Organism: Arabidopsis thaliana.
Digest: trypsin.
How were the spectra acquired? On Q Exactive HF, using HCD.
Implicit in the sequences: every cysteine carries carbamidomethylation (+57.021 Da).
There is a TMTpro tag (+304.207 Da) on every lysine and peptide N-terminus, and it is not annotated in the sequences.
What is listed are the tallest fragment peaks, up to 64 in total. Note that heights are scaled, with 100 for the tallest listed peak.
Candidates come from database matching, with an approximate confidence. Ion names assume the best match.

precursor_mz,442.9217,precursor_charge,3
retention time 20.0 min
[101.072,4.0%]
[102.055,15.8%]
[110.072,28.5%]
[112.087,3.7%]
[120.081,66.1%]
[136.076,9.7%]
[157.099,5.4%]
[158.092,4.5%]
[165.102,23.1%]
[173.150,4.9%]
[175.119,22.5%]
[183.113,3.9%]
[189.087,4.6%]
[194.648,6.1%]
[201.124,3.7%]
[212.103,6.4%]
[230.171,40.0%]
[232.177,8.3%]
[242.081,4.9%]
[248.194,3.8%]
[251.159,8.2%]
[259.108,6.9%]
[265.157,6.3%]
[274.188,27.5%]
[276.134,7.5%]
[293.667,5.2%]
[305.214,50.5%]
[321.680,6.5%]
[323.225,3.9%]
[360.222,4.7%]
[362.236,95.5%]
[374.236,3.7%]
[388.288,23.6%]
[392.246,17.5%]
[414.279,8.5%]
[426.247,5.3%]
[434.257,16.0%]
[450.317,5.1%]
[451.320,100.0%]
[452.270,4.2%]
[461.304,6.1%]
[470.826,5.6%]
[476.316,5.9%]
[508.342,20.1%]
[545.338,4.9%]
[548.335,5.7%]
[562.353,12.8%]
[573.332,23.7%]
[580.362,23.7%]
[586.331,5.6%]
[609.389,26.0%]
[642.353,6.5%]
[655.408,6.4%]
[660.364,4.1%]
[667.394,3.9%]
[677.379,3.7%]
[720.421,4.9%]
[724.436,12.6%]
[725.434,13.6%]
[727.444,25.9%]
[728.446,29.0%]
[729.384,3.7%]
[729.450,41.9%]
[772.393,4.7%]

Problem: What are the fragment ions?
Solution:
mz,ion
102.055,imm E
305.214,whole tag
362.236,b_1+
451.320,y_1+
545.338,a_3+
562.353,y_2-H2O+
573.332,b_3+
580.362,y_2+
642.353,b_4-H2O+
660.364,b_4+
667.394,y_3+
729.384,b_5-H2O+

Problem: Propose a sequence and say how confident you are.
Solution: {"GPNSSEK": "98%"}

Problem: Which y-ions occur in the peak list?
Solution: y1, y2 and y3.

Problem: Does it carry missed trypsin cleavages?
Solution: None were missed.

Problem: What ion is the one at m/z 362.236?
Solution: The signal at m/z 362.236 corresponds to b_1+, namely the first residue (G), charge 1+.